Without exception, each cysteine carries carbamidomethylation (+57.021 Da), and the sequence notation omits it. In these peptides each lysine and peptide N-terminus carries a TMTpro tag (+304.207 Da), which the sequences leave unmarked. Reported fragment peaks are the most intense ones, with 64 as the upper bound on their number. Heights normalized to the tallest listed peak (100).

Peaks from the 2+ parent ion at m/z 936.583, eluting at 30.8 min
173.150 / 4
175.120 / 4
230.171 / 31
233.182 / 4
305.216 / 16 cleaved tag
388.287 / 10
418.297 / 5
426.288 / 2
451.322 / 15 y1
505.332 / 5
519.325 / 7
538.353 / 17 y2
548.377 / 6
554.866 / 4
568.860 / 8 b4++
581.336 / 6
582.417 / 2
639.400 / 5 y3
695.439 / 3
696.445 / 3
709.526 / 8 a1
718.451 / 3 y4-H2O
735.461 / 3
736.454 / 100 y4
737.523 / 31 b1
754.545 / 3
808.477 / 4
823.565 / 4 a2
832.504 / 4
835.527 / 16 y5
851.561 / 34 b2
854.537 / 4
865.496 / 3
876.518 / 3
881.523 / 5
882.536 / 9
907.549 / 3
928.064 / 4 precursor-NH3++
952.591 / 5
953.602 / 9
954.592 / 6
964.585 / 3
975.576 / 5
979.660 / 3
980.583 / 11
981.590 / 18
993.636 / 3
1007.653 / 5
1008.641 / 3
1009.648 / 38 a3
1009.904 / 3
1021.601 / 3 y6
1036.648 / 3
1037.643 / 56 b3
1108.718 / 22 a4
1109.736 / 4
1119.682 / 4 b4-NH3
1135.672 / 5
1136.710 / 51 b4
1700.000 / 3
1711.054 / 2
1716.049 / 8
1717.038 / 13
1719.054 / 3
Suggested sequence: KNWVPTSK
Confidence in the match: 0.99
PTMs: only the fixed ones
Backbone bonds with an ion: 7 of 7
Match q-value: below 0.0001
Species: Mus musculus
Precursor neutral mass: 1871.151 Da

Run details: Organism(s): Mus musculus. Recorded for this sample: material: medial prefrontal cortex. Enzymatic digestion was performed using trypsin. Acquisition was done on Orbitrap Fusion Lumos.